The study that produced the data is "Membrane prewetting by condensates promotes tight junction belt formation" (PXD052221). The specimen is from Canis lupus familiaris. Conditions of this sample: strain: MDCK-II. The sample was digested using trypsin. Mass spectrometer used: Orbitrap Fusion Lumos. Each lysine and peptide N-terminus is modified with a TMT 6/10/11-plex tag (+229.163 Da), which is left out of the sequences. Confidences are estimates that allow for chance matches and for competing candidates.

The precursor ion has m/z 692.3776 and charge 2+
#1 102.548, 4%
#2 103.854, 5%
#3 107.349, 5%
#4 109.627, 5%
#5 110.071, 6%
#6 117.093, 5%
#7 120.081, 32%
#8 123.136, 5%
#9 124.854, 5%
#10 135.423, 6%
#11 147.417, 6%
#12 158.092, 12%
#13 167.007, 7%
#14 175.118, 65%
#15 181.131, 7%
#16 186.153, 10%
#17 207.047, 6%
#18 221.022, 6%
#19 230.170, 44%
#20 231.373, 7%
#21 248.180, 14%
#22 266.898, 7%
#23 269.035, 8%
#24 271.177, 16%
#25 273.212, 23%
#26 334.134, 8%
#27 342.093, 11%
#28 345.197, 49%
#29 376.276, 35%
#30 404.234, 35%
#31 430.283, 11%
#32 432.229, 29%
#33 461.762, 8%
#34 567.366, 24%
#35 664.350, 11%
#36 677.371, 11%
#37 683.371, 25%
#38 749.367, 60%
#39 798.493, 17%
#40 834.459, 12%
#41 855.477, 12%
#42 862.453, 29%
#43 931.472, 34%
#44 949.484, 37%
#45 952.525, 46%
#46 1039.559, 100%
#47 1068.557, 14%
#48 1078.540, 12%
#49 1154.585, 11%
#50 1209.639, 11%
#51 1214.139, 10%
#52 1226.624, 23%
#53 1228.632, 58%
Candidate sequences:
- DSPYGLSFIR - 99%
PTMs: only the fixed ones; Formula: C61[13C]4H99N14[15N]O18; Theoretical neutral mass: 1382.7397 Da; Error: +0.7 ppm; Matched intensity: 62%; Backbone bonds with an ion: 7 of 9; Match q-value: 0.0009; Taxon: Canis lupus; Residues whose order the peaks leave open: Y4-G5, F8-I9
What each peak is: y9 = 1039.559 | y1 = 175.118 | b5 = 749.367 | b1 = 345.197 | y8 = 952.525 | intact tag = 230.170 | b7 = 949.484 | a2 = 404.234 | b7-H2O = 931.472 | immonium F = 120.081 | b6 = 862.453 | b2 = 432.229 | prec-H2O 2+ = 683.371 | y2-NH3 = 271.177 | y1-NH3 = 158.092 | y7 = 855.477 | a6 = 834.459 | b8-H2O = 1078.540 | b9 = 1209.639